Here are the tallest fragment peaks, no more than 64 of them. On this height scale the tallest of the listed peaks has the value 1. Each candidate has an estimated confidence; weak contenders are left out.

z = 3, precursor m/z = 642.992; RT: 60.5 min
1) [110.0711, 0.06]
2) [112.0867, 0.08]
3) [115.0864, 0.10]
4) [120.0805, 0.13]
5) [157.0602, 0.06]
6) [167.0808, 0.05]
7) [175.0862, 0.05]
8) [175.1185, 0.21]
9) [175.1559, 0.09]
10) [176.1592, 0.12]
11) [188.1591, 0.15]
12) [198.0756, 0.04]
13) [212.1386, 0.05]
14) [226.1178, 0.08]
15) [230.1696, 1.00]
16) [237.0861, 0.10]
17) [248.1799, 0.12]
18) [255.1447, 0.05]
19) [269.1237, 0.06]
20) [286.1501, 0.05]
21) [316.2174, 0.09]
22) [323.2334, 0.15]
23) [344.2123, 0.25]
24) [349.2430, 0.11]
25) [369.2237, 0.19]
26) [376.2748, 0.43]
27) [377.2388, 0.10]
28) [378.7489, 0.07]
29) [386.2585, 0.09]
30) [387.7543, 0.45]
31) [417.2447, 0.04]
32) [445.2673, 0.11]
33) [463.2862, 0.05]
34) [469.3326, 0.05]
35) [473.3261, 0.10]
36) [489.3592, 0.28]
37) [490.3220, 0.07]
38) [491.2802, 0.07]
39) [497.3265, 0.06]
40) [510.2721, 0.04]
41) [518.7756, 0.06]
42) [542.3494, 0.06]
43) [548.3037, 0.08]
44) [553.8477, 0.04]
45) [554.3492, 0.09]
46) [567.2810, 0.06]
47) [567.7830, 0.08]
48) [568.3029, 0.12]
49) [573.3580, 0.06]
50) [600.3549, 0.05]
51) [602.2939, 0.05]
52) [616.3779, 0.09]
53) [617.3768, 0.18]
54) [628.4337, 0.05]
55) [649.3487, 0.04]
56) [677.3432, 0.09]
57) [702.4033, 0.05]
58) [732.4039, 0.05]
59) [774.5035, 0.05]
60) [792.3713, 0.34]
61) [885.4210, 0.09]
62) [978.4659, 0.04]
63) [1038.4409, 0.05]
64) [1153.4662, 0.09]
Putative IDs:
1) [TMT6plex]-NFGEDMDDERLK[TMT6plex]	0.99
Modifications: a TMT 6/10/11-plex tag on the N-terminus and a TMT 6/10/11-plex tag on K12; Chemical formula: C76[13C]8H133N19[15N]2O28S; Calculated monoisotopic mass: 1925.9559 Da; Explained intensity: 55%; Backbone bonds with an ion: 10 of 11; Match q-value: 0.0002; Precursor neutral mass: 1925.954 Da; Residues whose order the peaks leave open: M6-D7
Peak labels:
1) [110.0711, 0.06] "?"
2) [112.0867, 0.08] "immonium R-NH3"
3) [115.0864, 0.10] "?"
4) [120.0805, 0.13] "immonium F"
5) [157.0602, 0.06] "?"
6) [167.0808, 0.05] "?"
7) [175.0862, 0.05] "?"
8) [175.1185, 0.21] "?"
9) [175.1559, 0.09] "?"
10) [176.1592, 0.12] "?"
11) [188.1591, 0.15] "?"
12) [198.0756, 0.04] "?"
13) [212.1386, 0.05] "?"
14) [226.1178, 0.08] "?"
15) [230.1696, 1.00] "tag ion"
16) [237.0861, 0.10] "?"
17) [248.1799, 0.12] "?"
18) [255.1447, 0.05] "?"
19) [269.1237, 0.06] "?"
20) [286.1501, 0.05] "?"
21) [316.2174, 0.09] "a1"
22) [323.2334, 0.15] "y3++"
23) [344.2123, 0.25] "b1"
24) [349.2430, 0.11] "?"
25) [369.2237, 0.19] "?"
26) [376.2748, 0.43] "y1"
27) [377.2388, 0.10] "?"
28) [378.7489, 0.07] "y4-H2O++"
29) [386.2585, 0.09] "?"
30) [387.7543, 0.45] "y4++"
31) [417.2447, 0.04] "?"
32) [445.2673, 0.11] "y5++"
33) [463.2862, 0.05] "a2"
34) [469.3326, 0.05] "?"
35) [473.3261, 0.10] "?"
36) [489.3592, 0.28] "y2"
37) [490.3220, 0.07] "?"
38) [491.2802, 0.07] "b2"
39) [497.3265, 0.06] "?"
40) [510.2721, 0.04] "?"
41) [518.7756, 0.06] "?"
42) [542.3494, 0.06] "?"
43) [548.3037, 0.08] "b3"
44) [553.8477, 0.04] "?"
45) [554.3492, 0.09] "?"
46) [567.2810, 0.06] "?"
47) [567.7830, 0.08] "?"
48) [568.3029, 0.12] "y7++"
49) [573.3580, 0.06] "?"
50) [600.3549, 0.05] "?"
51) [602.2939, 0.05] "?"
52) [616.3779, 0.09] "?"
53) [617.3768, 0.18] "?"
54) [628.4337, 0.05] "y3-NH3"
55) [649.3487, 0.04] "a4"
56) [677.3432, 0.09] "b4"
57) [702.4033, 0.05] "?"
58) [732.4039, 0.05] "?"
59) [774.5035, 0.05] "y4"
60) [792.3713, 0.34] "b5"
61) [885.4210, 0.09] "?"
62) [978.4659, 0.04] "?"
63) [1038.4409, 0.05] "b7"
64) [1153.4662, 0.09] "b8"

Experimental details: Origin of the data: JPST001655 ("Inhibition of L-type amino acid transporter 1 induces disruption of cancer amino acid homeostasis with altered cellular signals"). The specimen is from Homo sapiens. Recorded for this sample: material: biliary tract cancer cells; strain: KKU-100; time: 30 min; extract: Fe(III)-IMAC phosphopeptide enrichment. Proteolysis was carried out with trypsin. The instrument was Q Exactive.